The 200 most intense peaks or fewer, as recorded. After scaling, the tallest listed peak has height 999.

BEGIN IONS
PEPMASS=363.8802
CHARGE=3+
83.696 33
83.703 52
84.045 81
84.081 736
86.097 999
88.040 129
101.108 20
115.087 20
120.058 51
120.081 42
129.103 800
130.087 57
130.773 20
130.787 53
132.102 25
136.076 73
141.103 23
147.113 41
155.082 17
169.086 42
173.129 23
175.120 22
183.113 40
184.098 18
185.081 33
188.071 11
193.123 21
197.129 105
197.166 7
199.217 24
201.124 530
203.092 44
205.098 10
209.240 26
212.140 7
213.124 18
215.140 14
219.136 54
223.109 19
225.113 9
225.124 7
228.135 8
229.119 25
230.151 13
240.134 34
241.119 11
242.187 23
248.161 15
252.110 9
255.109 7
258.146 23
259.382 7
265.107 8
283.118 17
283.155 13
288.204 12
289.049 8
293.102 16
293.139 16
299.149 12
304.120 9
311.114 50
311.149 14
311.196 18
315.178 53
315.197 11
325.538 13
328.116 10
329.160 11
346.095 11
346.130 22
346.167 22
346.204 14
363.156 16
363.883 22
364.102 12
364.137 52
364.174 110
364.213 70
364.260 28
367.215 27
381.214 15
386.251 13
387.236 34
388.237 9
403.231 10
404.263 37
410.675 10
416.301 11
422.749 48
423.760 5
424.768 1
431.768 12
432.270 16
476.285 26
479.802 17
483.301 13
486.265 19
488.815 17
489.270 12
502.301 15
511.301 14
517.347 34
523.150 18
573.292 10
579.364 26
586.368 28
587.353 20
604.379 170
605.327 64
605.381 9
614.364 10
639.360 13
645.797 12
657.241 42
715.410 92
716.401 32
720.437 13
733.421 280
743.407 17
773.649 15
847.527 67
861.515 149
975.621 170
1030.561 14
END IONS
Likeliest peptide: DLKESLRTK [99%]
Cleavages seen: 8 of 8
From protein: WD repeat- and FYVE domain-containing protein 4 (WDFY4, Q6ZS81)
Protein's organism: Homo sapiens
Order not shown by the fragments: none
Annotation:
* 147.113 = y1
* 248.161 = y2
* 404.263 = y3
* 517.347 = y4
* 604.379 = y5
* 733.421 = y6
* 367.215 = y6^2
* 861.515 = y7
* 325.538 = y8^3
* 229.119 = b2
* 573.292 = b5
* 129.103 = y1-H2O
* 130.087 = y1-NH3
* 230.151 = y2-H2O
* 386.251 = y3-H2O
* 387.236 = y3-NH3
* 586.368 = y5-H2O
* 587.353 = y5-NH3
* 715.410 = y6-H2O
* 716.401 = y6-NH3
* 422.749 = y7-NH3^2
* 88.040 = a1
* 201.124 = a2
* 363.883 = prec^3
* 240.134 = KE-H2O internal
* 242.187 = LK internal
* 258.146 = KE internal
* 486.265 = ESLR internal
* 84.045 = E-H2O immonium
* 84.081 = K-NH3 immonium
* 86.097 = L/I immonium
* 101.108 = K immonium
* 388.237 = y3-NH3 iso1
* 605.381 = y5 iso1

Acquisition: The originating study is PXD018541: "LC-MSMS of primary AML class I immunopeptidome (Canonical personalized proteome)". Derived from Homo sapiens. No protease digestion was performed before the peptides were measured. Measurements were performed with Q Exactive HF as the instrument.